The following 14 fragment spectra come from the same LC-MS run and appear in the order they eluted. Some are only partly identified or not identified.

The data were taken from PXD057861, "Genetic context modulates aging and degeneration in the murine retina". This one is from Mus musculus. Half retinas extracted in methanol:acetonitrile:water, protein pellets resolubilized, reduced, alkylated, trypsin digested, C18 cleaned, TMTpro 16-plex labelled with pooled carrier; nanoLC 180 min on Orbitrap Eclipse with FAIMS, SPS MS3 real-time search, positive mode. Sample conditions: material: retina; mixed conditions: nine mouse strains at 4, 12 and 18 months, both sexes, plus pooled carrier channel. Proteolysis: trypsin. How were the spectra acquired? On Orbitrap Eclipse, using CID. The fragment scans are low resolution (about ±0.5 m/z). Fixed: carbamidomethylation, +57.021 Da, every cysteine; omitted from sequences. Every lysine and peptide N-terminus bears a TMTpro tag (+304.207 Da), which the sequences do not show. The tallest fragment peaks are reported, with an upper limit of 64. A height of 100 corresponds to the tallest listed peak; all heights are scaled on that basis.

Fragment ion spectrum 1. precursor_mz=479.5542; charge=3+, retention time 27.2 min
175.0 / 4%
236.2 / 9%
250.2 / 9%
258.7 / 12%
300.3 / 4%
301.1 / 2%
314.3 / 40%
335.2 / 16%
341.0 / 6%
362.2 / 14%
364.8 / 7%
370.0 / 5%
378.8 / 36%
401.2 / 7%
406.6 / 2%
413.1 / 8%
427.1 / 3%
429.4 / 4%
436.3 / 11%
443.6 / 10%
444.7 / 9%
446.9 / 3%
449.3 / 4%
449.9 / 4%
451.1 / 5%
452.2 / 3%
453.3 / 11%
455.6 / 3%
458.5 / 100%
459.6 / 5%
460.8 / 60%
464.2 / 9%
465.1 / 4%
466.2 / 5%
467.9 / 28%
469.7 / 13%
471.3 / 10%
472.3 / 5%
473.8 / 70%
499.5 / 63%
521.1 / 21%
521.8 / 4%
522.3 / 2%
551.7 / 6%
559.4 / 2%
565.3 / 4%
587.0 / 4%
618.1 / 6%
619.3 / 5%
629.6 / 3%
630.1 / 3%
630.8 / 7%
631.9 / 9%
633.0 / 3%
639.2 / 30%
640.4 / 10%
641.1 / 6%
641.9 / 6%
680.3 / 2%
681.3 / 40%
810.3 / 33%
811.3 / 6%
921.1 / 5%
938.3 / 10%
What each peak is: y1 +R = 175.0, y2 +C = 335.2, y3 +W = 521.1, y4 +C = 681.3, y5 +E = 810.3, y6 +Q = 938.3, y6++ = 469.7, b1 +G = 362.2, b2 +H = 499.5, b2++ = 250.2, b3++ +Q = 314.3, b4++ +E = 378.8, b5++ +C = 458.5, b6++ +W = 551.7, b7++ +C = 631.9, y6-H2O++ = 460.8, a2 = 471.3, precursor-H2O+++ = 473.8, y5 13C = 811.3
Leading candidate: GHQECWCR [secure, 99%]
Matched intensity: 66%
Bonds covered: 7 of 7
From protein: Geranylgeranyl transferase type-2 subunit alpha (Rabggta, Q9JHK4)

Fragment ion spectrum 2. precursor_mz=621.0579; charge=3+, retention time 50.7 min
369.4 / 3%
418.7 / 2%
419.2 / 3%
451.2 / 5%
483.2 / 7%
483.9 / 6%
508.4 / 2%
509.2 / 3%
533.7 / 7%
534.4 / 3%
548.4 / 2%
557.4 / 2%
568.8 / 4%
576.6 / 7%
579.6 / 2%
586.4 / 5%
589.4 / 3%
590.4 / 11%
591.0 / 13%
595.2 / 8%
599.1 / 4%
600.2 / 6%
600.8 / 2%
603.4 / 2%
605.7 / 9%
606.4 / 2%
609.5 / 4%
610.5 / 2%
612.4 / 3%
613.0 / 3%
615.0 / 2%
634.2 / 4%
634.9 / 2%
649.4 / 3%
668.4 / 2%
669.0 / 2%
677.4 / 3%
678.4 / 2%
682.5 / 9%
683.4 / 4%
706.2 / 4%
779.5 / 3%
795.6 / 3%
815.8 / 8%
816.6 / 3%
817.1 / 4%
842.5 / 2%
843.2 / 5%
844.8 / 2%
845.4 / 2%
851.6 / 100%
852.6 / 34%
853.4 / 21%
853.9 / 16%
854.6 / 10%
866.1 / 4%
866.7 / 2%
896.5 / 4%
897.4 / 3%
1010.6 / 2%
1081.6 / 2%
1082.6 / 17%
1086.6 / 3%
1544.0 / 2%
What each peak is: y1 +K = 451.2, y3 +SG = 595.2, y4 +S = 682.5, y5 +I = 795.6, y6 +T = 896.5, b1++ +K = 369.4, b3++ +VE = 483.2, b4++ +T = 533.7, b5++ +I = 590.4, b7++ +SS = 677.4, y4 13C = 683.4
Leading candidate: KVETISSGK [probable, 90%]
Matched intensity: 15%
Bonds covered: 7 of 8
From protein: G protein-regulated inducer of neurite outgrowth 1 (Gprin1, Q3UNH4)

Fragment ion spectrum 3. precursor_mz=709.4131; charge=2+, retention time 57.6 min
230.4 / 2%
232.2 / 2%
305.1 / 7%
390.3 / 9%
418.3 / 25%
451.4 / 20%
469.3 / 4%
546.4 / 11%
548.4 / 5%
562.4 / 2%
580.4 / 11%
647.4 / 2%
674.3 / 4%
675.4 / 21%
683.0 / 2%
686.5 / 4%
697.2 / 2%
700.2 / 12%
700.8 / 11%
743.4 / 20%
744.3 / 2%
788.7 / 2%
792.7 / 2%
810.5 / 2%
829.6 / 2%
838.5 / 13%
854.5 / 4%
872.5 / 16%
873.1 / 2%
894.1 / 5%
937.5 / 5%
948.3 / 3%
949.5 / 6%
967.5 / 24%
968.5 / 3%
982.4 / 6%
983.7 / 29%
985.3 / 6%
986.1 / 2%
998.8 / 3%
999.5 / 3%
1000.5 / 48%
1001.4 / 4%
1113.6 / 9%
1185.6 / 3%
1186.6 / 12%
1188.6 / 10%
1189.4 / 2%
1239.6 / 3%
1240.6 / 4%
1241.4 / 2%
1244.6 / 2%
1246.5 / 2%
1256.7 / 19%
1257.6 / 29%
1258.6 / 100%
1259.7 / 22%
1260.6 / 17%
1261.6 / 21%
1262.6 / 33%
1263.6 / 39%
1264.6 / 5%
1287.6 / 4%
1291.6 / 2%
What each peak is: y1 +K = 451.4, y2 +E = 580.4, y3 +Y = 743.4, b4 = 675.4, b5 +Y = 838.5, b6 +E = 967.5, b6-H2O = 949.5, precursor-H2O++ = 700.2, y3 13C = 744.3, b6 13C = 968.5
Leading candidate: ADALYEK [outside chance, 35%]; alternatively AIADYEK [outside chance, 15%]; alternatively other [uncertain, 50%]

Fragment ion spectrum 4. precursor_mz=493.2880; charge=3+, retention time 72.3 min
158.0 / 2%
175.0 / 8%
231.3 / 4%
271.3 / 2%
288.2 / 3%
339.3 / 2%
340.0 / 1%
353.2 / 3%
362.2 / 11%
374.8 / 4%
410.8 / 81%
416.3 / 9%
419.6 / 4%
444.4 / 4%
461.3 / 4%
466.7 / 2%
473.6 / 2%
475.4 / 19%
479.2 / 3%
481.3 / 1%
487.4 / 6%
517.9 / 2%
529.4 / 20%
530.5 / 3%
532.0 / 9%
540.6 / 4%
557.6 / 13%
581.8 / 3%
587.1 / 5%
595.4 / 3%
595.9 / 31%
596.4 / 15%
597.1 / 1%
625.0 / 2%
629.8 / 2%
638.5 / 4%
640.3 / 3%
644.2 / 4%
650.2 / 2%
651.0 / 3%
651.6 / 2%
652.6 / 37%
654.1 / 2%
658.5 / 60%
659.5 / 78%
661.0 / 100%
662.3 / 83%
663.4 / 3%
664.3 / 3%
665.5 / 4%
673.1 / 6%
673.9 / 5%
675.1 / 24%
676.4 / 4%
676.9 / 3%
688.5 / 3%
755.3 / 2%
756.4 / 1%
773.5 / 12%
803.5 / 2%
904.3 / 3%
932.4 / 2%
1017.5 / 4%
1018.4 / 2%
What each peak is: y2 +LR = 288.2, y3 +Q = 416.3, y4 +L = 529.4, y5 +E = 658.5, y6 +D = 773.5, y8 +LM = 1017.5, b1 +R = 461.3, b1++ = 231.3, b4++ +LMD = 410.8, b5++ +E = 475.4, b6++ +L = 532.0, b7++ +Q = 595.9, b8++ +L = 652.6, b3-NH3 = 688.5, b4-NH3 = 803.5, y4 13C = 530.5, y8 13C = 1018.4
Leading candidate: RLMDELQLR [secure, 99%]
Matched intensity: 40%
Bonds covered: 7 of 8
From protein: Rod outer segment membrane protein 1 (Rom1, P32958)

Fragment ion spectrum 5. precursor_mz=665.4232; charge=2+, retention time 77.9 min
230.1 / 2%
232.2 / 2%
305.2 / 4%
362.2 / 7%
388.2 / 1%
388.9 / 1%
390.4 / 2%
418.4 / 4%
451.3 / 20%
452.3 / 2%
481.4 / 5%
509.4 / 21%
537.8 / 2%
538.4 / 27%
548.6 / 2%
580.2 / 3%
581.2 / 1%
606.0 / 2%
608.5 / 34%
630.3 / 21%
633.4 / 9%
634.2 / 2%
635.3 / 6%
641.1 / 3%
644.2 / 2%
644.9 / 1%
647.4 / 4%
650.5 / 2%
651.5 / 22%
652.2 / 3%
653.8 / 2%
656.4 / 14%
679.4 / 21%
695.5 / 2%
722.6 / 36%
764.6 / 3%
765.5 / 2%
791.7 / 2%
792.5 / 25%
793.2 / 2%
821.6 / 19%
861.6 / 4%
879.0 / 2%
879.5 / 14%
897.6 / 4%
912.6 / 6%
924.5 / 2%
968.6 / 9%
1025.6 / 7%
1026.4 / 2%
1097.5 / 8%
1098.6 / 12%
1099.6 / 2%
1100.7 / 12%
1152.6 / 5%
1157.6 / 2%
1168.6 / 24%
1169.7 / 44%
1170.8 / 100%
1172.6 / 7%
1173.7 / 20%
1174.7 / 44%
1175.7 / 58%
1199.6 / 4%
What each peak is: y1 +K = 451.3, y2 +S = 538.4, b5 = 792.5, b6 +S = 879.5, y4-NH3 = 635.3, a3 = 650.5, a5 = 764.6, precursor-H2O++ = 656.4
Leading candidate: FLLGGSK [probable, 90%]
Matched intensity: 15%
Bonds covered: 2 of 6
From protein: Granule associated Rac and RHOG effector 1 (Garre1, Q8C5X1)

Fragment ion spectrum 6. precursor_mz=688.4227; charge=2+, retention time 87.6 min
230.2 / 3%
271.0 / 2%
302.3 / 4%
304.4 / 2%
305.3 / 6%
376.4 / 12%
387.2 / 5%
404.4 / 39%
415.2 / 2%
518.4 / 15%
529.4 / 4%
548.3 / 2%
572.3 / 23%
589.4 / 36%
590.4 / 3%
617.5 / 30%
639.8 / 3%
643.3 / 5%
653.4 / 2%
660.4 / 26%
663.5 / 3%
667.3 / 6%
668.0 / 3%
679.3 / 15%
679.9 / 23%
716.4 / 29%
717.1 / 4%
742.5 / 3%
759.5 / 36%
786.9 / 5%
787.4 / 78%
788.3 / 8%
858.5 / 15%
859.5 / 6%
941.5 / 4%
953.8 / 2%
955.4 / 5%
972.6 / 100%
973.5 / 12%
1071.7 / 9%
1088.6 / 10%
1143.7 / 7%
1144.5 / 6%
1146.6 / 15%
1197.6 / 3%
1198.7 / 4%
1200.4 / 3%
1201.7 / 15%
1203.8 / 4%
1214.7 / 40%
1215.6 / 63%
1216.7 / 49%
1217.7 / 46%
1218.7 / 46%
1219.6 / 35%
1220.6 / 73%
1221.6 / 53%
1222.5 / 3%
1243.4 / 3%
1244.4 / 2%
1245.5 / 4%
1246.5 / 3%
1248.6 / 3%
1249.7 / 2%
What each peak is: y5 = 589.4, y6 +A = 660.4, y7 +V = 759.5, y8 +V = 858.5, y9 +N = 972.6, b1 +V = 404.4, b2 +N = 518.4, b3 +V = 617.5, b4 +V = 716.4, b5 +A = 787.4, b7 +PG = 941.5, b8 +F = 1088.6, b9 +I = 1201.7, y5-NH3 = 572.3, y6-NH3 = 643.3, y7-NH3 = 742.5, b8-NH3 = 1071.7, a1 = 376.4, precursor-H2O++ = 679.3, y5 13C = 590.4, b5 13C = 788.3, y8 13C = 859.5, y9 13C = 973.5
Leading candidate: VNVVAPGFIR [secure, 99%]
Matched intensity: 49%
Bonds covered: 8 of 9
From protein: 3-oxoacyl-[acyl-carrier-protein] reductase (Cbr4, Q91VT4)

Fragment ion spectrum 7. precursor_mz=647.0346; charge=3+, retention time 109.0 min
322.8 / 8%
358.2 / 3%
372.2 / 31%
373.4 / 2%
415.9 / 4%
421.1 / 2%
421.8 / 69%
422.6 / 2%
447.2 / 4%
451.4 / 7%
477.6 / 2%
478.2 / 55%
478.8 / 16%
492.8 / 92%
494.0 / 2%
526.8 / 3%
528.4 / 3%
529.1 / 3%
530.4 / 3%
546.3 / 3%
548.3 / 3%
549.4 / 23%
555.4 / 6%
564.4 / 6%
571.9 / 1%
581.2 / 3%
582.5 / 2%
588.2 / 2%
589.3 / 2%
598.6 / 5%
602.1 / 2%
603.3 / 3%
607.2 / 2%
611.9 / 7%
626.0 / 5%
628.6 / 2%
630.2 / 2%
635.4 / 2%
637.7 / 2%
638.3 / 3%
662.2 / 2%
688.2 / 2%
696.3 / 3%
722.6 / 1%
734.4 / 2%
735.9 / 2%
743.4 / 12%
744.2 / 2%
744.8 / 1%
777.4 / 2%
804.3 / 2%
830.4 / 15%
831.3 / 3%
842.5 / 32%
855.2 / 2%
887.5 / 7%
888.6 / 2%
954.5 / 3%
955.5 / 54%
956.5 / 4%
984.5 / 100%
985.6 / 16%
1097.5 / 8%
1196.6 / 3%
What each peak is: y5 = 662.2, y7 +PA = 830.4, y7++ = 415.9, y8 +G = 887.5, y9 +P = 984.5, y9++ = 492.8, y10 +L = 1097.5, y10++ = 549.4, y11 +V = 1196.6, b2 +PQ = 530.4, b4 +NV = 743.4, b4++ = 372.2, b5 +V = 842.5, b5++ = 421.8, b6 +L = 955.5, b6++ = 478.2, b7++ +P = 526.8, b8++ +G = 555.4, y4-NH3 = 548.3, b8-H2O++ = 546.3, y7 13C = 831.3, y8 13C = 888.6, b6 13C = 956.5, y9 13C = 985.6
Leading candidate: PQNVVLPGPAPWGFR [secure, 99%]
Matched intensity: 82%
Bonds covered: 7 of 14
From protein: PDZ and LIM domain protein 3 (Pdlim3, O70209)

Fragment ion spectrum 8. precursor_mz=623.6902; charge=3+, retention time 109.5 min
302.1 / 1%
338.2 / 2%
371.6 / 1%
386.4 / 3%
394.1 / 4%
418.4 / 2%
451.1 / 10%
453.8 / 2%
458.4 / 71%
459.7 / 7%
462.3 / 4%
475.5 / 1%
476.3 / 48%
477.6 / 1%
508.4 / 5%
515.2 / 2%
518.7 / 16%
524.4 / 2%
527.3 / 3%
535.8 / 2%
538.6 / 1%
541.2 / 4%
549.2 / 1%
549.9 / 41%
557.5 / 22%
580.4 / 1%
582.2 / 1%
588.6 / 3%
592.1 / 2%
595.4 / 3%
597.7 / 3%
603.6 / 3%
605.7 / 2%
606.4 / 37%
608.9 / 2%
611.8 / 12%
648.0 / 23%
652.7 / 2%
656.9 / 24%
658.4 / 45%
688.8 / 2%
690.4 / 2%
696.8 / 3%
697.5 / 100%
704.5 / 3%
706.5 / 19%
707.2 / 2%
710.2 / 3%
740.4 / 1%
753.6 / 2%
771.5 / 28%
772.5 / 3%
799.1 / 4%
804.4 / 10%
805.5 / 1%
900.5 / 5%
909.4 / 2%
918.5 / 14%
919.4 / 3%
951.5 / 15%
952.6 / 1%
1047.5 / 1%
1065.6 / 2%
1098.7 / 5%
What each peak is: y4 = 458.4, y5 +V = 557.5, y6 +T = 658.4, y7 +L = 771.5, y7++ = 386.4, y8 +F = 918.5, b1 +I = 418.4, b3 +GQ = 603.6, b4 +S = 690.4, b6 +NF = 951.5, b6++ = 476.3, b7 +F = 1098.7, b7++ = 549.9, b8++ +L = 606.4, b9++ +T = 656.9, b10++ +V = 706.5, y8-H2O++ = 451.1, b9-H2O++ = 648.0, b10-H2O++ = 697.5, b5 or b12++ = 804.4, y7 13C = 772.5, y8 13C = 919.4, b6 13C = 952.6
Leading candidate: IGQSNFFLTVPVSR [secure, 99%]
Matched intensity: 81%
Bonds covered: 8 of 13

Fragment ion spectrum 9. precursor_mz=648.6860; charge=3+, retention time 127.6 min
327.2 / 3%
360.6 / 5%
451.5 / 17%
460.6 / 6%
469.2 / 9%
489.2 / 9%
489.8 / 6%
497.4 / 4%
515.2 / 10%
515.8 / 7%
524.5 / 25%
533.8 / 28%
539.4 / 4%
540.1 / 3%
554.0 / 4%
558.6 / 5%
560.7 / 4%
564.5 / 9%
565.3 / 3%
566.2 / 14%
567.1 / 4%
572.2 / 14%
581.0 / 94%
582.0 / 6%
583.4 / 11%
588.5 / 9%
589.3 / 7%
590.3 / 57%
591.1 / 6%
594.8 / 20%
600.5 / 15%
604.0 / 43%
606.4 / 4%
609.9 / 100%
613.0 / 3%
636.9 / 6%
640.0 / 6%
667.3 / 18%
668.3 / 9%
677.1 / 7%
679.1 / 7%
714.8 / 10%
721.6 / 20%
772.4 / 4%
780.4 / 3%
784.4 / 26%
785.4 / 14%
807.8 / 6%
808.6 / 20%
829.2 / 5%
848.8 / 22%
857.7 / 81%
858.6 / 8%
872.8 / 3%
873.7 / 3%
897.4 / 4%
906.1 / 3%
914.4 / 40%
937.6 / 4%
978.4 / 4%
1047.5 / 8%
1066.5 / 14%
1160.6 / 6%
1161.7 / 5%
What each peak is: y6 = 588.5, y8 +PV = 784.4, b3 +MGL = 606.4, b4 +D = 721.6, b7++ +PTQ = 524.5, b8++ +L = 581.0, b10++ +PV = 679.1, b13++ +GEN = 829.2, b14++ +G = 857.7, b15++ +I = 914.4, b8-H2O++ = 572.2, b14-H2O++ = 848.8, y8 13C = 785.4
Leading candidate: MGLDPTQLPVGENGIV [probable, 90%]
Matched intensity: 39%
Bonds covered: 8 of 15
From protein: Methylthioribulose-1-phosphate dehydratase (Apip, Q9WVQ5)

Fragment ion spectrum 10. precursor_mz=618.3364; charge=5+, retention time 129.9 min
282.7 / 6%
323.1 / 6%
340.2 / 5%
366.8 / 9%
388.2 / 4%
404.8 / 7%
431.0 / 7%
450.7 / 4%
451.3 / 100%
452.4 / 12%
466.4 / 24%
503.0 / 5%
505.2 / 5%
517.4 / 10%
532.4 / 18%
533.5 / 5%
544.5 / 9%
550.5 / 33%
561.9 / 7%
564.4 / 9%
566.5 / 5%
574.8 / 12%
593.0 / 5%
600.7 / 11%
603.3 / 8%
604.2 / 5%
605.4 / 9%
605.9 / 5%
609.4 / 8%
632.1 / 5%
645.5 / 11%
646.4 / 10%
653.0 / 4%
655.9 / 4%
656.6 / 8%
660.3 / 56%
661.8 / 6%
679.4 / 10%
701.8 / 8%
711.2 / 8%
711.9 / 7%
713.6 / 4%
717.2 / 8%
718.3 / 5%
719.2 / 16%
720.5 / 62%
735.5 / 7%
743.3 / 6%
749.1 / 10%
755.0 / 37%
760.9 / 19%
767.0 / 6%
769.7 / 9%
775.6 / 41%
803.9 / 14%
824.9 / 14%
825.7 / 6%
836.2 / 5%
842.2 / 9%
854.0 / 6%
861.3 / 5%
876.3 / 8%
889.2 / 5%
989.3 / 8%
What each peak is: y1 +K = 451.3, y2 +L = 564.4, y2++ = 282.7, y3 +D = 679.4, y3++ = 340.2, y4++ +E = 404.8, y8++ = 656.6, y9++ +Q = 720.5, b3 +AGV = 532.4, b4 +L = 645.5, b9++ = 605.4, b11++ +LN = 719.2, b12++ +L = 775.6, b13++ +V = 824.9, y1 13C = 452.4, b3 13C = 533.5
Leading candidate: AGVLSQADYLNLVQCETLEDLK [probable, 90%]
Matched intensity: 42%
Bonds covered: 11 of 21
From protein: V-type proton ATPase subunit d 1 (Atp6v0d1, P51863)

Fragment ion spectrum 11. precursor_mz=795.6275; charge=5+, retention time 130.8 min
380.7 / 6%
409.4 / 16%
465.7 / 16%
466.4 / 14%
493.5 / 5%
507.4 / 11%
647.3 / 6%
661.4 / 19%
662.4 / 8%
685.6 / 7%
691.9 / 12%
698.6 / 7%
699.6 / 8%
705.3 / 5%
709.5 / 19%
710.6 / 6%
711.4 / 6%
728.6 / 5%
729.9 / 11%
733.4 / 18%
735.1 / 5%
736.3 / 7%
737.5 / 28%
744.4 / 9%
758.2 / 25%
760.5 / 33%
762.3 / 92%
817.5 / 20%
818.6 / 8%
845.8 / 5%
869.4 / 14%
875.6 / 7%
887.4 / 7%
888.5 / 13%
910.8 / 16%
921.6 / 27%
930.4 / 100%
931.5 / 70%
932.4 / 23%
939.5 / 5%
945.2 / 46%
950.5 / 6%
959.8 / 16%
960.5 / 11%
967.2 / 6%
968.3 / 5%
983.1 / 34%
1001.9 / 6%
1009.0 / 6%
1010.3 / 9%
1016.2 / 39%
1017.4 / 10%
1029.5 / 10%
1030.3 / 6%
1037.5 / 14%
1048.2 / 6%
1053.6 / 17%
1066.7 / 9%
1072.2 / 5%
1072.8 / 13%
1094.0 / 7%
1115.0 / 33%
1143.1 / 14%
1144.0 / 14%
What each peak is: y6 = 647.3, y8 +PW = 930.4, y8++ = 465.7, y9 +V = 1029.5, y33+++ = 1143.1, b4 = 661.4, b5 +V = 760.5, b6 +G = 817.5, y20-H2O++ or y30+++ = 1053.6, b4 13C = 662.4, b6 13C = 818.6, y8 13C = 931.5, y9 13C = 1030.3
Leading candidate: VSGLVGPVNPAACRPAELLAQEAGVALVPWGCPGTR [uncertain, 60%]; alternatively other [uncertain, 40%]

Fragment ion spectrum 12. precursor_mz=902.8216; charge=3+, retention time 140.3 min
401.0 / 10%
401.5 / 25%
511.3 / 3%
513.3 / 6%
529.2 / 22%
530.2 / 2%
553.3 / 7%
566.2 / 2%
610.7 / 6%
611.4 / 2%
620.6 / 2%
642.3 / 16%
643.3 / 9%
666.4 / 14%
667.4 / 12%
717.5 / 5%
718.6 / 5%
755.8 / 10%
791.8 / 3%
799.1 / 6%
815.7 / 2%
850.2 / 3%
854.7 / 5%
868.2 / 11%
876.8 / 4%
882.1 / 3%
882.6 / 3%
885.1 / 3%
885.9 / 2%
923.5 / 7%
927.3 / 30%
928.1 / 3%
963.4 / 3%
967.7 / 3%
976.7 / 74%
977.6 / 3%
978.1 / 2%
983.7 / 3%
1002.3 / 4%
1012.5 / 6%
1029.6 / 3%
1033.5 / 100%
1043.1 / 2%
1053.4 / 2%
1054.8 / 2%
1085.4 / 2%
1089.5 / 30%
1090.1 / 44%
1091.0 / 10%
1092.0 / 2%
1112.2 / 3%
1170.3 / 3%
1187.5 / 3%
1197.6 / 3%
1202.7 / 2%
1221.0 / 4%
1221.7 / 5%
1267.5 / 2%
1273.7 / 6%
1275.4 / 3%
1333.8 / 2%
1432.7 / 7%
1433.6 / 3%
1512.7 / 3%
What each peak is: y4 = 529.2, y5 +L = 642.3, b2 +TF = 553.3, b3 +L = 666.4, b5 +PC = 923.5, b9 = 1333.8, b10 +V = 1432.7, b13++ +YQE = 927.3, b14++ +V = 976.7, b15++ +I = 1033.5, b16++ +L = 1089.5, y4-H2O = 511.3, y4 13C = 530.2, y5 13C = 643.3, b10 13C = 1433.6
Leading candidate: TFLPCPAELVYQEVILQPER [secure, 99%]
Matched intensity: 55%
Bonds covered: 9 of 19
From protein: StAR-related lipid transfer protein 3 (Stard3, Q61542)

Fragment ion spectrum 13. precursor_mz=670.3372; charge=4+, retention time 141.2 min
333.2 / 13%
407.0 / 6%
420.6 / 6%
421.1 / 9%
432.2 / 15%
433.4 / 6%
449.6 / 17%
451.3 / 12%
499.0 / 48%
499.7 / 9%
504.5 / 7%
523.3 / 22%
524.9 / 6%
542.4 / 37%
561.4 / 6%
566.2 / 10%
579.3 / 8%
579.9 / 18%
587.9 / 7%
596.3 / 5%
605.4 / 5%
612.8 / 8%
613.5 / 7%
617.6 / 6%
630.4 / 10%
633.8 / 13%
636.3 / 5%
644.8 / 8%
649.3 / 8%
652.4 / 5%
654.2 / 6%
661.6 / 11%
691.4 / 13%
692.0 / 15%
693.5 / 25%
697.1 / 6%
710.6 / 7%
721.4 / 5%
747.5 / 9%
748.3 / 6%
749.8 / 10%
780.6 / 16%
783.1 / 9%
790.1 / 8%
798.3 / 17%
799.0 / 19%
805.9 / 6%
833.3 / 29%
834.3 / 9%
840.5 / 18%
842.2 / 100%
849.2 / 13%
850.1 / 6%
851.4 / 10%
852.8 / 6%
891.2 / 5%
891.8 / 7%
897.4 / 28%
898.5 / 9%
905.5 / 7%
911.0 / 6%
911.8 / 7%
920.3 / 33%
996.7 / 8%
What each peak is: y3 +GTR = 333.2, y4 +V = 432.2, y5 +F = 579.3, y7 +NS = 780.6, y8 +A = 851.4, y15++ = 798.3, y16++ +S = 842.2, y18++ +GV = 920.3, b3 +LCD = 693.5, b4 +F = 840.5, b5 +G = 897.4, b6 +V = 996.7, b6++ = 499.0, b7++ +S = 542.4, b13++ = 849.2, b5 13C = 898.5
Leading candidate: LCDFGVSGQLIDSMANSFVGTR [secure, 99%]
Matched intensity: 48%
Bonds covered: 11 of 21

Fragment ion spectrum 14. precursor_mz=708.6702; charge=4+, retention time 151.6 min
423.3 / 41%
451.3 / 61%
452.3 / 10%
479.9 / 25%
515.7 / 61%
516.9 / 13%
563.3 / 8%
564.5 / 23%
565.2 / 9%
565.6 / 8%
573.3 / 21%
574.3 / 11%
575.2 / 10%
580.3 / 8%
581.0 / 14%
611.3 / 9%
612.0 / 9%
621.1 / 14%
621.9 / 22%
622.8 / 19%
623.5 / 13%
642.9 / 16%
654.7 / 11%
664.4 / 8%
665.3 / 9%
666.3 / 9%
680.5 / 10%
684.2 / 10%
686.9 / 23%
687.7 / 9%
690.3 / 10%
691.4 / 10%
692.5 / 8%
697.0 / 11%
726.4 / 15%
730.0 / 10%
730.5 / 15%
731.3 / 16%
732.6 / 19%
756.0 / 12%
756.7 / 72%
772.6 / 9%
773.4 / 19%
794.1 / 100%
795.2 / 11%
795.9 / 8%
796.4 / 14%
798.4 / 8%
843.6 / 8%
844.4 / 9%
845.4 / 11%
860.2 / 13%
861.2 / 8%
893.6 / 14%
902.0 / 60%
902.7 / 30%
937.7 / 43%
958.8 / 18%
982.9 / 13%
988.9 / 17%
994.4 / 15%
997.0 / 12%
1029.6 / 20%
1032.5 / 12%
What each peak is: y1 +K = 451.3, y2 +C = 611.3, y3 +D = 726.4, y14++ = 902.0, y15++ +A = 937.7, y16++ +L = 994.4, b4 = 732.6, b5++ +L = 423.3, b7 +LA = 1029.6, b17++ = 997.0, y1 13C = 452.3
Leading candidate: TLVNLLAPLNPVLSTAALDCK [probable, 90%]
Matched intensity: 26%
Bonds covered: 8 of 20
From protein: Large ribosomal subunit protein mL65 (Mrps30, Q9D0G0)